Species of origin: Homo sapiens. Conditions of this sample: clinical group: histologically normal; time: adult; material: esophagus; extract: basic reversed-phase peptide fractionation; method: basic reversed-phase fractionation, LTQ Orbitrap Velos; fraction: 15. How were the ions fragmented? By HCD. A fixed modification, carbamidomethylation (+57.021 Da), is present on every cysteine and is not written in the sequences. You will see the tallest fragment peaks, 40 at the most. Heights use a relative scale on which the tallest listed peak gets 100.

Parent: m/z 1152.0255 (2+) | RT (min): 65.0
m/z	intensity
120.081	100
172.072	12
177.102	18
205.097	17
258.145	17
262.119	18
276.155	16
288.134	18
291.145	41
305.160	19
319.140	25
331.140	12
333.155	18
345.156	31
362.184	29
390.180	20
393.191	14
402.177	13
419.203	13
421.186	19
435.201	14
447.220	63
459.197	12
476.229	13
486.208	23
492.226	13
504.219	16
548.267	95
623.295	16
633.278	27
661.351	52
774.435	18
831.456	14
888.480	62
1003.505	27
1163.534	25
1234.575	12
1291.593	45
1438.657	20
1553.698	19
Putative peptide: GGGFAGGFVDFGACDGGLLTGNEK (confidence 0.99)
Molecular formula: C100H147N27O34S
Calculated mass: 2302.0324 Da
Explained intensity: 80%
Cleavages seen: 17 of 23
Protein: Keratin, type I cytoskeletal 13 (KRT13, P13646)
Protein positions: 82-105
Neutral mass: 2302.036 Da
Order not shown by the fragments: F8-V9, G21-N22, E23-K24
Fragment ions: 120.081 (immonium F), 172.072 (b3), 177.102 (int(GF-28)), 205.097 (int(GF)), 258.145 (y2-18), 262.119 (int(GGF)), 276.155 (y2), 291.145 (a4), 319.140 (b4), 333.155 (int(GGFA)), 362.184 (a5), 390.180 (b5), 447.220 (y4), 486.208 (b7-18), 504.219 (b7), 548.267 (y5), 633.278 (b8-18), 661.351 (y6), 774.435 (y7), 831.456 (y8), 888.480 (y9), 1003.505 (y10), 1163.534 (y11), 1234.575 (y12), 1291.593 (y13), 1438.657 (y14), 1553.698 (y15)